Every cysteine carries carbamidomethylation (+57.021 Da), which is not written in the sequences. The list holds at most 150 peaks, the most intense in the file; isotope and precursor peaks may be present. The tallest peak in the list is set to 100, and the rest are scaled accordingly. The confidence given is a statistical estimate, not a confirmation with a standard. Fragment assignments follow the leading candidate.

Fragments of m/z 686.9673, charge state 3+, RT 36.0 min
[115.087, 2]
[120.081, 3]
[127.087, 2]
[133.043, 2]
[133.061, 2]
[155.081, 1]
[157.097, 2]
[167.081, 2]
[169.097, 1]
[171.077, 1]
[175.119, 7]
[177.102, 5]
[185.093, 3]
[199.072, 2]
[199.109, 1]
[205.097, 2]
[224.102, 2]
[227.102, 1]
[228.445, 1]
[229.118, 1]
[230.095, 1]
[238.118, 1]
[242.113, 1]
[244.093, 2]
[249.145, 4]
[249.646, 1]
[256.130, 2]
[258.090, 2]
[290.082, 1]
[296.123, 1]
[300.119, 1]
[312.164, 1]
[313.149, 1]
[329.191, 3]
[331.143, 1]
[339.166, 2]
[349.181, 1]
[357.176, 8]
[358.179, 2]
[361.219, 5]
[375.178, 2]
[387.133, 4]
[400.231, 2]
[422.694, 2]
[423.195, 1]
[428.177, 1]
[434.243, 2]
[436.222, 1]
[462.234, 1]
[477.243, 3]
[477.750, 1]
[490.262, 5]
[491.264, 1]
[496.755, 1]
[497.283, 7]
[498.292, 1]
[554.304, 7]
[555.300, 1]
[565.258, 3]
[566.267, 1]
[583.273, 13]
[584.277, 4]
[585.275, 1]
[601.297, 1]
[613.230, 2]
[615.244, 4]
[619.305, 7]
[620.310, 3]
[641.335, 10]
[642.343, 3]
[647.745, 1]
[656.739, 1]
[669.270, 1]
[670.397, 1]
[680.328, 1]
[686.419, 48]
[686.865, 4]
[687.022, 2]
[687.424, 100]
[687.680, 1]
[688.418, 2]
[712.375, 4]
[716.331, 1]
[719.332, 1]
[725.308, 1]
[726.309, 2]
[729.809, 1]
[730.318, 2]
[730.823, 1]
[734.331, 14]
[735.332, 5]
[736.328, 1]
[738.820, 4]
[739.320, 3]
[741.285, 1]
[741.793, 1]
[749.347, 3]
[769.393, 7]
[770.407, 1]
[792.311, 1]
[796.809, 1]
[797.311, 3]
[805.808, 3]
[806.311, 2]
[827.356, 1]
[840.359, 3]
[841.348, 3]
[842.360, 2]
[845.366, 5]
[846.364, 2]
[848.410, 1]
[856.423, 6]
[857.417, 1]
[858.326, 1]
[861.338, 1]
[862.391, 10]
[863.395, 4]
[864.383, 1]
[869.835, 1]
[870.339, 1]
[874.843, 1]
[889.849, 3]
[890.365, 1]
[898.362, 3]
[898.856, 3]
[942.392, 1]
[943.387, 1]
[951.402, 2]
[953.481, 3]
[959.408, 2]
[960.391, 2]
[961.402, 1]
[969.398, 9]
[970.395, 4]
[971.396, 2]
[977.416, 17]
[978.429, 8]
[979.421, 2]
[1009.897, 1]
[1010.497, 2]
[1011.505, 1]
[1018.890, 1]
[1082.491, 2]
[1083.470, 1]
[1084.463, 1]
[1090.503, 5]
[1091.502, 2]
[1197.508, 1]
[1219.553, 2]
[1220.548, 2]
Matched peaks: y1 +R at 175.119, y3 +SV at 361.219, y4 +E at 490.262, y5 +E at 619.305, y6 +D at 734.331, y7 +Q at 862.391, y8 +D at 977.416, y9 +L at 1090.503, y10 +E at 1219.553, y12^2 +PC at 738.820, b2 +SP at 185.093, b3 +A at 256.130, b4 +T at 357.176, b6 +PE at 583.273, b7 +P at 680.328, b8 +C at 840.359, b9 +E at 969.398, b10 +L at 1082.491, b11 +D at 1197.508, y5-H2O at 601.297, y7-NH3 at 845.366, y7-H2O^2 at 422.694, y8-H2O at 959.408, y8-NH3 at 960.391, y12-H2O^2 at 729.809, b2-H2O at 167.081, b3-H2O at 238.118, b4-H2O at 339.166, b5-H2O at 436.222, b6-H2O at 565.258, a2 at 157.097, int(PA) at 169.097, int(TP) at 199.109, int(PE) at 227.102, int(LD) at 229.118, int(PC-CO) at 230.095, int(DQ) at 244.093, int(PC) at 258.090, int(CE) at 290.082, int(EPC) at 387.133, int(PEPCE) at 613.230, int(PCELD) at 615.244, int(PEPCEL) at 726.309, immonium C(cam) at 133.043, b4+i at 358.179, y7-H2O^2+i at 423.195, y4+i at 491.264, b6-H2O+i at 566.267, b6+i at 584.277, b6+2i at 585.275, y5+i at 620.310, y6+i at 735.332, y12^2+i at 739.320, y7-NH3+i at 846.364, y7+i at 863.395, y8-NH3+i at 961.402, b9+i at 970.395, b9+2i at 971.396, y9+i at 1091.502, y10+i at 1220.548
Best hit: SPATPEPCELDQDEESVR - confident, 98%
Mods: only the fixed ones | Calculated mass: 2057.8848 Da | Intensity explained: 38% | Peptide ends: one end was not made by the enzyme

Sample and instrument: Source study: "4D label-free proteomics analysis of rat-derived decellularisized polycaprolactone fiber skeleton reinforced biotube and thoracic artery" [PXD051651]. The biological source of the sample is Rattus norvegicus. The digestion used trypsin. Acquisition details: instrument Orbitrap Fusion, fragmentation HCD.